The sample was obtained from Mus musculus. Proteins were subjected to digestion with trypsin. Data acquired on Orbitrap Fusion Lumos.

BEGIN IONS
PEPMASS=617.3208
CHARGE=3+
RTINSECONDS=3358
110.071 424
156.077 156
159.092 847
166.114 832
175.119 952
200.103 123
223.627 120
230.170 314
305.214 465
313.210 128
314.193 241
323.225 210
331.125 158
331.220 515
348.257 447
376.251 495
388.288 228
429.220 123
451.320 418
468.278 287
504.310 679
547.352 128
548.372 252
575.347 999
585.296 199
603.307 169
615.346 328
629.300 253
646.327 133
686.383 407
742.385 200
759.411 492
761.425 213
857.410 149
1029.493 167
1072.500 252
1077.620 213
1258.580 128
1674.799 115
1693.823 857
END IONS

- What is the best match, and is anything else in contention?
  [TMTpro]-AQAWSQDIAEDRR
Estimated probability: 99%
Alternatives: none

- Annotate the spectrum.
  W immonium (159.092), y2++ (166.114), y1 (175.119), int QA (200.103), y3++ (223.627), whole tag (305.214), y2-H2O (313.210), y2-NH3 (314.193), int SQD (331.125), y2 (331.220), a1 (348.257), b1 (376.251), y3-NH3 (429.220), b2 (504.310), a3 (547.352), b3 (575.347), y5-NH3 (629.300), y5 (646.327), y6-NH3 (742.385), y6 (759.411), b4 (761.425), y7-NH3 (857.410), y9-NH3 (1072.500), y10-NH3 (1258.580)

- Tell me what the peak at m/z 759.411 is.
  The identity of the m/z 759.411 peak is y6: the last 6 residues (IAEDRR), charge 1+.

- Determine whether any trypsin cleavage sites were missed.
  1; cleavage was missed after R12.

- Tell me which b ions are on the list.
  b1, b2, b3 and b4.

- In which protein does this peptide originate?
  Cullin-7 (Cul7, Q8VE73), residues 972 to 984.